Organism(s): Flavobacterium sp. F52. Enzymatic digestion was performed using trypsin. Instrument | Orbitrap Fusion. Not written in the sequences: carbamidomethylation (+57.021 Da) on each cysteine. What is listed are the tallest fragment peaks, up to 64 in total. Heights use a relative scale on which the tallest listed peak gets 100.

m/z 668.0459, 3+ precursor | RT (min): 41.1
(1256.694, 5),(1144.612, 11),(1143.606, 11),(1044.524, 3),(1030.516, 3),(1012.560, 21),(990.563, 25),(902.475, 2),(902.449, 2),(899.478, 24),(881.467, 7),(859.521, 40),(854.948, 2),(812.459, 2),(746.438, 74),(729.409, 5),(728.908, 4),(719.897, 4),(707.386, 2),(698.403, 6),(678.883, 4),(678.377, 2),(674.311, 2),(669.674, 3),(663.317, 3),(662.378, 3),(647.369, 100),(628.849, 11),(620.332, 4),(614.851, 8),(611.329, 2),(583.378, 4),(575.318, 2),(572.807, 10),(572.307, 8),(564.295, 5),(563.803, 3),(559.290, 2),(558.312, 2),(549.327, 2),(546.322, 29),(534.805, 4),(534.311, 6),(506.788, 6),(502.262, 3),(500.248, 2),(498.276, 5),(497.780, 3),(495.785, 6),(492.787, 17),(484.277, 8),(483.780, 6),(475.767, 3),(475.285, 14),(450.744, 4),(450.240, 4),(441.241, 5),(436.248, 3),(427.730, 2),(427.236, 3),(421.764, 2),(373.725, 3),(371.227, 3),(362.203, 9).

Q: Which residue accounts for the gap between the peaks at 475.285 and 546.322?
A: The distance between the peaks is 71.037, which fits the residue mass of alanine (A), 71.037.

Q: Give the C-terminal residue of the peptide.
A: Lysine, i.e. K.

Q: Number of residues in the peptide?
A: 18 residues in total.

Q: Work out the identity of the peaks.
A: y3 = 362.203 | b3 = 371.227 | y7++ = 373.725 | b8-H2O++ = 441.241 | b8++ = 450.240 | b8++ M+1 = 450.744 | y4 = 475.285 | y9++ = 495.785 | b9-H2O++ = 497.780 | b9-NH3++ = 498.276 | b9++ = 506.788 | y5 = 546.322 | b10++ = 572.307 | b10++ M+1 = 572.807 | b5 = 583.378 | b11-NH3++ = 620.332 | b11++ = 628.849 | y6 = 647.369 | p-NH3+++ = 662.378 | b12++ = 678.377 | b6 = 698.403 | b13-H2O++ = 719.897 | b13++ = 728.908 | y7-NH3 = 729.409 | y7 = 746.438 | b7 = 812.459 | y8 = 859.521 | b8-H2O = 881.467 | b8 = 899.478 | y9 = 990.563 | b9 = 1012.560 | b10 = 1143.606 | b10 M+1 = 1144.612 | b11 = 1256.694

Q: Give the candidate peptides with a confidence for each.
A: {"IKELVDNSLMLVTALNTK": "firm, 99%"}

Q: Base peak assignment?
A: The ion y6 accounts for m/z 647.369: the last 6 residues (TALNTK), charge 1+.

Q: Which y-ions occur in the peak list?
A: y3, y4, y5, y6, y7, y8 and y9.

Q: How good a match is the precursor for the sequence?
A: Calculated m/z 668.0466 implies an error of -1.1 ppm.

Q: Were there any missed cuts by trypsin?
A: Cleavage did not occur after K2; the total is 1.